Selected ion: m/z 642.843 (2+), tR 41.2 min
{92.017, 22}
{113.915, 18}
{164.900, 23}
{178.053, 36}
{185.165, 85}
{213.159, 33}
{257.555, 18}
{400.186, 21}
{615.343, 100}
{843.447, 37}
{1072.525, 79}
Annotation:
| m/z | ion |
|---|---|
| 615.343 | y5 |
| 843.447 | y7 +EV |
| 1072.525 | y9 +ND |
| 213.159 | b2 +IV |
| 185.165 | a2 |
Suggested sequence: IVNDEVPETLR
Probability: 0.90
Could also be: none
Calculated monoisotopic mass: 1283.6721 Da
Matched intensity: 71%
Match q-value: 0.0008
Protein match: Chaperone protein ClpB (clpB, A0A0D6I4R6)
Observed mass: 1283.671 Da

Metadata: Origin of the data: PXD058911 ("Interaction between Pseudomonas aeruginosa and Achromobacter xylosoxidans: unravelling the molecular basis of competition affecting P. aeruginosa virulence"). Species in the dataset: Pseudomonas aeruginosa and Achromobacter xylosoxidans. Digestion: trypsin. Data were collected on Q Exactive HF.